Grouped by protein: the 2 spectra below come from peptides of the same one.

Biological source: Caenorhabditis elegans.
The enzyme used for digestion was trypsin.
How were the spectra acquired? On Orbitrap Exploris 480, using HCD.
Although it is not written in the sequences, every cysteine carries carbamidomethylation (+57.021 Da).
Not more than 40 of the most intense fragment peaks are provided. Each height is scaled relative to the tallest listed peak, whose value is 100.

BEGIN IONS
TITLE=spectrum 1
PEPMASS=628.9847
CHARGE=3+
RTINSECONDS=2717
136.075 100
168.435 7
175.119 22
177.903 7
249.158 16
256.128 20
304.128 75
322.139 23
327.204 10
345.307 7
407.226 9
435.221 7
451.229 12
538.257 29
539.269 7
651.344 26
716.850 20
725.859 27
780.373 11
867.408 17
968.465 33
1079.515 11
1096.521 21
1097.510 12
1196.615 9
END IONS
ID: ASYIPGTVQTSELSFER - high
Peak annotations:
imm. Y	136.08
b(3)-18	304.13
y(8)	968.47
y(4)	538.26
y(13)^2	725.86
y(5)	651.34
b(3)	322.14
y(1)	175.12
y(9)	1096.52
int(PGT)	256.13
y(13)-18^2	716.85
y(3)	451.23
a(4)	407.23
b(4)	435.22

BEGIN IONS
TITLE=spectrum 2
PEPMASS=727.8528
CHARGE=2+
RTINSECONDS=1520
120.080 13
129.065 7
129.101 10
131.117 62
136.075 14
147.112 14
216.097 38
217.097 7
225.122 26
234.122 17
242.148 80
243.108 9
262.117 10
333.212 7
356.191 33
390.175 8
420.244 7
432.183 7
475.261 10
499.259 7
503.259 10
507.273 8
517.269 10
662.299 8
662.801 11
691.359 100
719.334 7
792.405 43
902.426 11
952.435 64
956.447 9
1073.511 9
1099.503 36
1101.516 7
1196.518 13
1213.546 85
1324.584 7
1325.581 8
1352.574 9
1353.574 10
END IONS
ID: LQNFCTPSSSSVK - high
Peak annotations:
y(7)	691.36
y(11)	1213.55
b(2)	242.15
y(9)	952.44
y(8)	792.41
y(10)	1099.50
b(3)	356.19
b(2)-17	225.12
int(NF-28)	234.12
y(1)	147.11
y(11)-17	1196.52
imm. F	120.08
y(12)-18^2 isotope	662.80
a(4)	475.26
y(1)-18	129.10
b(4)	503.26
int(NF)	262.12
int(QN)	243.11
int(QNF)	390.18
y(12)-18^2	662.30
y(5)	507.27
y(12)-17 isotope	1325.58
precursor-17^2	719.33
y(3)	333.21
y(4)	420.24
y(12)-17	1324.58

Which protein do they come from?
Telomere_reg-2 domain-containing protein (CELE_F55A12.5, O01756).

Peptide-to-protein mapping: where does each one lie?
ASYIPGTVQTSELSFER (540-556), LQNFCTPSSSSVK (764-776).

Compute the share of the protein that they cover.
A total of 30 of 835 residues (4%).